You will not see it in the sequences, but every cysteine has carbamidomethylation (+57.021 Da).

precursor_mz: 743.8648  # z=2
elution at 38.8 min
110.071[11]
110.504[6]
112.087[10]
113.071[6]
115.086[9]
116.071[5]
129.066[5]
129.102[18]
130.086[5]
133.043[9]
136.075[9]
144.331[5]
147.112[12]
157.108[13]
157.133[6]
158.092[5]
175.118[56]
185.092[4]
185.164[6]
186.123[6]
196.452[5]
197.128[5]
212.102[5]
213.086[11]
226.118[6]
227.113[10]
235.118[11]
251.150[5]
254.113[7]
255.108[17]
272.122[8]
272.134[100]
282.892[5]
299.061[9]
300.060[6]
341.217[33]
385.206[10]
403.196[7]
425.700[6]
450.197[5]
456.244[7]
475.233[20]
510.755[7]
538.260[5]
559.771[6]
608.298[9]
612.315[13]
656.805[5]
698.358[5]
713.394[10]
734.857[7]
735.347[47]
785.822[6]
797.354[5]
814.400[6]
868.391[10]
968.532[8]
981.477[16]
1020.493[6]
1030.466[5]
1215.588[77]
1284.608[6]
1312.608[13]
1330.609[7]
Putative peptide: RDPHLACVAYER
Assignment confidence: 99%
Calculated monoisotopic mass: 1485.7147 Da | Precursor mass error: +0.2 ppm | Cleavages seen: 10 of 11 | Precursor neutral mass: 1485.715 Da
Fragment assignments: 272.134 (b(2)), 1215.588 (y(10)), 175.118 (y(1)), 735.347 (precursor-NH3++), 475.233 (b(8)++), 255.108 (b(2)-NH3), 981.477 (y(8)), 157.108 (y(1)-H2O), 1312.608 (b(11)), 110.071 (immonium H), 213.086 (internal DP), 235.118 (internal PH), 868.391 (y(7)), 112.087 (immonium R-NH3), 136.075 (immonium Y), 608.298 (y(10)++), 133.043 (immonium C(cam)), 510.755 (b(9)++), 1330.609 (y(11)), 734.857 (precursor-H2O++), 1020.493 (b(9)), 1284.608 (a(11)), 425.700 (b(7)++), 559.771 (y(9)++), 797.354 (y(6)), 656.805 (b(11)++), 158.092 (y(1)-NH3), 251.150 (internal HL), 538.260 (y(4)), 450.197 (y(3)-NH3), 185.092 (internal DP-CO)

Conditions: The biological source of the sample is Sparus aurata. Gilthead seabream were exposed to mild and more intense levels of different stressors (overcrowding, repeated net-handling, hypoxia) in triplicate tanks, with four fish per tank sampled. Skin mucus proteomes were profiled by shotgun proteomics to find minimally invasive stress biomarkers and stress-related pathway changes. Conditions of this sample: material: skin mucus; treatment: hypoxia. The digest was prepared with trypsin. Data acquired on Q Exactive.